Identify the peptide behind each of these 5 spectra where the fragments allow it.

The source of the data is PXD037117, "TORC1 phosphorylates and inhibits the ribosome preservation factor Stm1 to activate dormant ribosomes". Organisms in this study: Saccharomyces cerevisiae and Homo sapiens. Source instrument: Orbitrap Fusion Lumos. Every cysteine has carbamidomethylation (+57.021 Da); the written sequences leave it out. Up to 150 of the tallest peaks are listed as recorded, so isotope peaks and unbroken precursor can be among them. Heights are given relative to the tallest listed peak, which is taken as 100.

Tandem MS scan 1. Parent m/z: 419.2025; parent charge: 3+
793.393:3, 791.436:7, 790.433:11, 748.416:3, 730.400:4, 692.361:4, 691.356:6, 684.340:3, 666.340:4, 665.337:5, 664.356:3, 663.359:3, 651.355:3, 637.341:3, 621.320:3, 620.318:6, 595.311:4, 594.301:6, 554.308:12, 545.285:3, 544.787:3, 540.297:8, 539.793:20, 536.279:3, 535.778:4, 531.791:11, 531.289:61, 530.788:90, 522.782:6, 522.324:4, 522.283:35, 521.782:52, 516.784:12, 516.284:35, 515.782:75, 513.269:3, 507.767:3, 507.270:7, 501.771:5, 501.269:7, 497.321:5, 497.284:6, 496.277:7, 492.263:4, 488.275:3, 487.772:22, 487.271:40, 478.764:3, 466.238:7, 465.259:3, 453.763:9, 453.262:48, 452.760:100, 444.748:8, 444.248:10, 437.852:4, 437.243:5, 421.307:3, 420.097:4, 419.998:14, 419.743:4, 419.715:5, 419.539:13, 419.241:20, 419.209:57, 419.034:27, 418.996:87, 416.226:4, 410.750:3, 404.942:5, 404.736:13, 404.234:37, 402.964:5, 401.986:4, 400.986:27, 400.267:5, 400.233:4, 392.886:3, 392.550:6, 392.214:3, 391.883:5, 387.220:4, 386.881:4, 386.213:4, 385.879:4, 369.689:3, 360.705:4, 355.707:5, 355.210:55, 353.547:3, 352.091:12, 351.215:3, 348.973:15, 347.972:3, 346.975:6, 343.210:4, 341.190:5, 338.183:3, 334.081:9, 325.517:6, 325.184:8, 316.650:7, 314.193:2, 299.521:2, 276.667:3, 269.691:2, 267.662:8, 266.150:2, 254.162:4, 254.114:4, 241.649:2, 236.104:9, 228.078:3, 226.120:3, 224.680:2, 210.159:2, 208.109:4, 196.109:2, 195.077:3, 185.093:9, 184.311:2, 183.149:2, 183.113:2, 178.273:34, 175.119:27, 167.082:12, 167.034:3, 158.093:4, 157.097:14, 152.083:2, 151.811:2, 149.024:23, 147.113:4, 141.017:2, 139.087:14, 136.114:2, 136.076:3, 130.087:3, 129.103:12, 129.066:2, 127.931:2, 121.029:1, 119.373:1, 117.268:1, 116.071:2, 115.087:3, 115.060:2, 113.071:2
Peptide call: PSS(+79.97)PPRGPGPAR, 0.95
Peaks accounted for: a2 at 157.10; y1-NH3 at 158.09; b2-H2O at 167.08; y1 at 175.12; b2 at 185.09; internal-GPA at 226.12; b3-H3PO4 at 254.11; internal-PR at 254.16; b3-H2O at 334.08; y3 at 343.21; internal-PPR at 351.22; b3 at 352.09; y7++ at 355.71; y4 at 400.23; y8++ at 404.23; y8++ 13C at 404.74; p+++ at 419.21; p+++ 13C at 419.54; y9-NH3++ at 444.25; y9-NH3++ 13C at 444.75; y9++ at 452.76; y9++ 13C at 453.26; y9++ 13C2 at 453.76; internal-PRGPG at 465.26; y10-H3PO4++ at 487.27; y10-H3PO4++ 13C at 487.77; y10-H3PO4++ 13C2 at 488.28; y11-H3PO4++ at 530.79; y11-H3PO4++ 13C at 531.29; y11-H3PO4++ 13C2 at 531.79; y6 at 554.31; y8-NH3 at 790.43; y8-NH3 13C at 791.44

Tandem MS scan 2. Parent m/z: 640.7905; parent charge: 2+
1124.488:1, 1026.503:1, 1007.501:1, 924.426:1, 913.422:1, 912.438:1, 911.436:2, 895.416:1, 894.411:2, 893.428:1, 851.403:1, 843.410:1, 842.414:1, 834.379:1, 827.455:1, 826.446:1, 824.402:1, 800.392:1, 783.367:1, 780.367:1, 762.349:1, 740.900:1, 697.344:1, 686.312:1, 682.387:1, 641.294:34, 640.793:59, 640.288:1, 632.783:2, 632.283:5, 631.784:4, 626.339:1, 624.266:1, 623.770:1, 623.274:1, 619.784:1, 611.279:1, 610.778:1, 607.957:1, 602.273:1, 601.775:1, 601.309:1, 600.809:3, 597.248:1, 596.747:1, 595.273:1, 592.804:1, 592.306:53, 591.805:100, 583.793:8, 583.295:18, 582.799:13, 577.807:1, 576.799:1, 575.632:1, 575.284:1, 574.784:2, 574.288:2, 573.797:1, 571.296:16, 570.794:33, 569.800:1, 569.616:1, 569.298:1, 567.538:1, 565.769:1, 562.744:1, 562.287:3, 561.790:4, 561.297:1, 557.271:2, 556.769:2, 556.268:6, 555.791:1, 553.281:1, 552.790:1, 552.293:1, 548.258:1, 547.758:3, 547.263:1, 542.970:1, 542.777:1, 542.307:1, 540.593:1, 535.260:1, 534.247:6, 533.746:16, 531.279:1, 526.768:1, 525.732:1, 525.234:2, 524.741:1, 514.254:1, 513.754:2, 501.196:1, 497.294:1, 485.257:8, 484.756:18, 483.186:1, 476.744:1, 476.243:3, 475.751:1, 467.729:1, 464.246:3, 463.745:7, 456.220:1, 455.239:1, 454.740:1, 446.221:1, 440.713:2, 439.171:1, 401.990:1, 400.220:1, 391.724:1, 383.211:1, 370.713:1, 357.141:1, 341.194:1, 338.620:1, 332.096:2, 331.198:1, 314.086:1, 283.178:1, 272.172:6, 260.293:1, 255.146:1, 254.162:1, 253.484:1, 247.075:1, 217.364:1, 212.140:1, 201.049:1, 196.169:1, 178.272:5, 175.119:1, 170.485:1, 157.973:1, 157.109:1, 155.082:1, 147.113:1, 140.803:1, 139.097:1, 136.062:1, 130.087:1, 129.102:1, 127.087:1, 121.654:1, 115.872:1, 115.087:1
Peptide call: VDGERERS(+79.97)PR, 0.99
Peaks accounted for: y1-H2O at 157.11; y1 at 175.12; y2-H2O at 254.16; y2-NH3 at 255.15; y2 at 272.17; y3-H3PO4 at 341.19; y6-H3PO4++ at 391.72; y3 at 439.17; y6++ at 440.71; b8-H3PO4++ at 456.22; y8-H3PO4++ at 484.76; y8-H3PO4++ 13C at 485.26; y4-H3PO4 at 497.29; y8-H2O++ at 524.74; y8-NH3++ at 525.23; y8-NH3++ 13C at 525.73; y8++ at 533.75; y8++ 13C at 534.25; internal-ERER at 571.30; p-H3PO4++ at 591.81; p-H3PO4++ 13C at 592.31; p-H3PO4++ 13C2 at 592.80; y4 at 595.27; y5-H3PO4 at 626.34; p-H2O++ at 631.78; p-NH3++ at 632.28; p-NH3++ 13C at 632.78; p++ at 640.79; p++ 13C at 641.29; b6 at 686.31; b7-H2O at 824.40; b7 at 842.41; b7 13C at 843.41; b8-H3PO4 at 911.44; b8-H3PO4 13C at 912.44

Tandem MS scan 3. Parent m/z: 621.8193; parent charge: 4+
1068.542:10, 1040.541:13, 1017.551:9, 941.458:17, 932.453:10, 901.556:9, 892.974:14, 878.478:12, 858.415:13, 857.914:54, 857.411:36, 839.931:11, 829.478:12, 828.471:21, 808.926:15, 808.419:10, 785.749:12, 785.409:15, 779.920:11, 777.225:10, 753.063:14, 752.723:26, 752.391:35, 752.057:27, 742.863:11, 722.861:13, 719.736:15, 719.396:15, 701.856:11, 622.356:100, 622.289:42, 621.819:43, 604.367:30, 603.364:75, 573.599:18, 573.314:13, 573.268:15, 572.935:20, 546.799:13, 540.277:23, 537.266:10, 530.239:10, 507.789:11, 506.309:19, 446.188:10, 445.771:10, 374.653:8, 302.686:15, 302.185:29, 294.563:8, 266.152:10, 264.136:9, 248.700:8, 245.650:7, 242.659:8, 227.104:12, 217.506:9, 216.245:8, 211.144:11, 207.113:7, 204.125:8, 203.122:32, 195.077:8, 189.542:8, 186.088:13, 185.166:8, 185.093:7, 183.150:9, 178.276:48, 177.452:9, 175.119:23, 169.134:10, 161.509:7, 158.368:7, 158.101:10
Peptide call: no confident match

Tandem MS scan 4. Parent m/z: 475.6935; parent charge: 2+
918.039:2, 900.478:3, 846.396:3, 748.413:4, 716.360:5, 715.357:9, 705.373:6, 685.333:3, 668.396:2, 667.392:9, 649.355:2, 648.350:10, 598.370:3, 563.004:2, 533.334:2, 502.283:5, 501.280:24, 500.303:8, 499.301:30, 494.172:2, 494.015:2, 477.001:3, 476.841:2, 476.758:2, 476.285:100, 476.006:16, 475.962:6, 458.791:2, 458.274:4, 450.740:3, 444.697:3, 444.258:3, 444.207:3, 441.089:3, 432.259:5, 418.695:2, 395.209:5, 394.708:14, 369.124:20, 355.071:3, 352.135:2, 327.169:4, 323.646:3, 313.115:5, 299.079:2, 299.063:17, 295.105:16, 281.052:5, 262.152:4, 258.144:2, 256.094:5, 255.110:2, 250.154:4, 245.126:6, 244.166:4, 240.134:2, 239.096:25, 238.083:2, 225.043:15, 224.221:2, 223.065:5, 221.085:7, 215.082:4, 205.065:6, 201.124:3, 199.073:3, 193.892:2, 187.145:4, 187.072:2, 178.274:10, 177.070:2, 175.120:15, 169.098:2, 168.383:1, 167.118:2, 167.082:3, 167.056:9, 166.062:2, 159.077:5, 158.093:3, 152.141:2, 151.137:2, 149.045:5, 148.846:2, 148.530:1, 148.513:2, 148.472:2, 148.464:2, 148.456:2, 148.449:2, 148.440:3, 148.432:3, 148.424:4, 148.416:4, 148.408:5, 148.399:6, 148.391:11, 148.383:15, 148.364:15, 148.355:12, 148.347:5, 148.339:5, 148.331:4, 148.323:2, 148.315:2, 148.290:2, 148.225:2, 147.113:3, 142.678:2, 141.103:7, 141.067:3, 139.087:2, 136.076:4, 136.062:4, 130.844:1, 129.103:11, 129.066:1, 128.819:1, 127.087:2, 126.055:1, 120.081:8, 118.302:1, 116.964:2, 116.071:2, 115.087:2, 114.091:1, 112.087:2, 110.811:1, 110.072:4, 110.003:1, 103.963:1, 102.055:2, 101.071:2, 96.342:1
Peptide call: M(+15.99)GFGS(+79.97)ISR, 0.98
Peaks accounted for: Imm-R-NH3 at 112.09; Imm-F at 120.08; b2-CH4SO at 141.07; y1-NH3 at 158.09; y1 at 175.12; a2 at 177.07; b2 at 205.07; y2-NH3 at 245.13; y2 at 262.15; b3 at 352.14; y4-H3PO4 at 444.26; y5-H3PO4 at 501.28; y5-H3PO4 13C at 502.28; y6-H3PO4 at 648.35; y6-H3PO4 13C at 649.36; y7-H3PO4 at 705.37

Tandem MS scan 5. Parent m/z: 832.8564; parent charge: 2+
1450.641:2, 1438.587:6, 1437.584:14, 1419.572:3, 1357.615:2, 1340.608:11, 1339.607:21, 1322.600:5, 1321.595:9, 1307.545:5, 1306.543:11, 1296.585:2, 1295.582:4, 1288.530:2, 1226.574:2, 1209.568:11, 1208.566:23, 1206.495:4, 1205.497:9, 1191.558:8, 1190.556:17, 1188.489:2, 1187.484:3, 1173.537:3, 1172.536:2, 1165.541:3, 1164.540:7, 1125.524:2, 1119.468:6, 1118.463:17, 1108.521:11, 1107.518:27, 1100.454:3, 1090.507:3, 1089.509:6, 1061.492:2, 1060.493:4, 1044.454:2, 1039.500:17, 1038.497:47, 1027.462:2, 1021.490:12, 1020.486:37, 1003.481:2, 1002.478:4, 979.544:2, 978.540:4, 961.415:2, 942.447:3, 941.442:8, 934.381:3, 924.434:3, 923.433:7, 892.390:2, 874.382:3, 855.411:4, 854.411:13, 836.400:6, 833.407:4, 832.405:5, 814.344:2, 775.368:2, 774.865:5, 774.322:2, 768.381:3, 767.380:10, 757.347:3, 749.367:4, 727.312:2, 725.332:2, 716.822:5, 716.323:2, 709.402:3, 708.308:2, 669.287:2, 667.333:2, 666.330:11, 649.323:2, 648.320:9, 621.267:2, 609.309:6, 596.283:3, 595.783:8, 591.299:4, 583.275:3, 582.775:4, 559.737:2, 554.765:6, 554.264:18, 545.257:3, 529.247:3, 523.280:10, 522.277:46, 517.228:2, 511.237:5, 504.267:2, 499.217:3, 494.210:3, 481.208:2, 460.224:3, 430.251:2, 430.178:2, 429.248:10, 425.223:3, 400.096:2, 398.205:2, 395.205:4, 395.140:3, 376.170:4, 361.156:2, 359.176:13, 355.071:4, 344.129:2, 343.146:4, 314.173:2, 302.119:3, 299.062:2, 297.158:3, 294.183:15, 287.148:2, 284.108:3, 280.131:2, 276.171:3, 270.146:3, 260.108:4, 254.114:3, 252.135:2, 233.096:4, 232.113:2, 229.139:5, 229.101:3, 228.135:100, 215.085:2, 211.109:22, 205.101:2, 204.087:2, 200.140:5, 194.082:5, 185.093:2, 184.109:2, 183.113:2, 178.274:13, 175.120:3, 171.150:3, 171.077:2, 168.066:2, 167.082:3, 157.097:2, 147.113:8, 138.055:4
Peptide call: VQMTSPSS(+79.97)TGSPMFK, 0.55; or VQMTSPS(+79.97)STGSPMFK, 0.30; or VQMTS(+79.97)PSSTGSPMFK, 0.10
Peaks accounted for under the best match: y1 at 147.11; internal-SP-CO at 157.10; internal-SP-H2O at 167.08; internal-SP at 185.09; a2 at 200.14; internal-MT-CO at 205.10; b2-NH3 at 211.11; internal-MT-H2O at 215.09; b2 at 228.14; internal-PM at 229.10; b2 13C at 229.14; internal-QM-CO at 232.11; internal-MT at 233.10; internal-QM at 260.11; y2-H2O at 276.17; y2 at 294.18; internal-QMT-H2O at 343.15; b3 at 359.18; internal-QMT at 361.16; internal-PMF at 376.17; y3 at 425.22; b4 at 460.22; y4-H2O at 504.27; y4 at 522.28; y4 13C at 523.28; b5-H2O at 529.25; y11-H3PO4++ at 554.26; y11-H3PO4++ 13C at 554.77; y10++ at 559.74; y5-H2O at 591.30; y5 at 609.31; y6-H2O at 648.32; y6-H2O 13C at 649.32; y6 at 666.33; y6 13C at 667.33; y7-H2O at 749.37; y7 at 767.38; y7 13C at 768.38; y14-H2O++ at 774.32; y8-H3PO4 at 836.40; y9-H3PO4 at 923.43; y9-H3PO4 13C at 924.43; y8 at 934.38; y10-H3PO4 at 1020.49; y10-H3PO4 13C at 1021.49; y10-H2O at 1100.45; y11-H3PO4 at 1107.52; y11-H3PO4 13C at 1108.52; y10 at 1118.46; y10 13C at 1119.47; y11-H2O at 1187.48; y11-H2O 13C at 1188.49; y11 at 1205.50; y11 13C at 1206.50; y12-H3PO4 at 1208.57; y12-H3PO4 13C at 1209.57; y12-H2O at 1288.53; y12 at 1306.54; y12 13C at 1307.55; y13-H3PO4 at 1339.61; y13-H3PO4 13C at 1340.61; y13-H2O at 1419.57; y13 at 1437.58; y13 13C at 1438.59